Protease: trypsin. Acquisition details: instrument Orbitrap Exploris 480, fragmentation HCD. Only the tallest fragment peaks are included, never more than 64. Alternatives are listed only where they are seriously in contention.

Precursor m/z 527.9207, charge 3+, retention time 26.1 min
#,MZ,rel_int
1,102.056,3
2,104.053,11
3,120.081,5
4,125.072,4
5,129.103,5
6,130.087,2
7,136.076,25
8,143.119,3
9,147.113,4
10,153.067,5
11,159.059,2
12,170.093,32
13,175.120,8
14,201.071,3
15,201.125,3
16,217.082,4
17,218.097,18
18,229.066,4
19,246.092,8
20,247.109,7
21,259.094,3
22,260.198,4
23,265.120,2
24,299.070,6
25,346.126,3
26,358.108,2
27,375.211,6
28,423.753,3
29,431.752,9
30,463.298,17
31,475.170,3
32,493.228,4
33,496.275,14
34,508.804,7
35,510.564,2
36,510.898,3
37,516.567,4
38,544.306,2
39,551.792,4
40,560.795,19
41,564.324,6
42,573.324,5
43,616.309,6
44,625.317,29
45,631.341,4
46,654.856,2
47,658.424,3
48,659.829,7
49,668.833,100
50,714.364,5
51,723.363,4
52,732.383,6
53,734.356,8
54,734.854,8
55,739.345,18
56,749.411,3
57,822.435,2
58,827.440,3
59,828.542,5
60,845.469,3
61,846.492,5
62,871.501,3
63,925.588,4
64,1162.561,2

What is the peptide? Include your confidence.
1) NMSEEEITSMVRR	0.99

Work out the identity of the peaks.
102.06 imm E; 104.05 imm M; 175.12 y1; 217.08 internal-SE; 218.10 a2; 229.07 b2-NH3; 246.09 b2; 259.09 internal-EE; 346.13 internal-SEE; 375.21 y6++; 431.75 y7++; 475.17 internal-SEEE; 496.28 y8++; 544.31 y4-NH3; 551.79 y9-H2O++; 560.80 y9++; 616.31 y10-H2O++; 625.32 y10++; 631.34 y5-NH3; 659.83 y11-H2O++; 668.83 y11++; 732.38 y6-NH3; 734.36 y12++; 734.85 y12++ isotope; 749.41 y6; 845.47 y7-NH3

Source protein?
Transcriptional regulator (C3Y92_05515, A0A4P6HZB3, Solidesulfovibrio carbinolicus), residues 20 to 32.

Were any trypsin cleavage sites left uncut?
1 skipped, after R12.

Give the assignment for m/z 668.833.
Peak m/z 668.833 -> y11++: the last 11 residues (SEEEITSMVRR), charge 2+.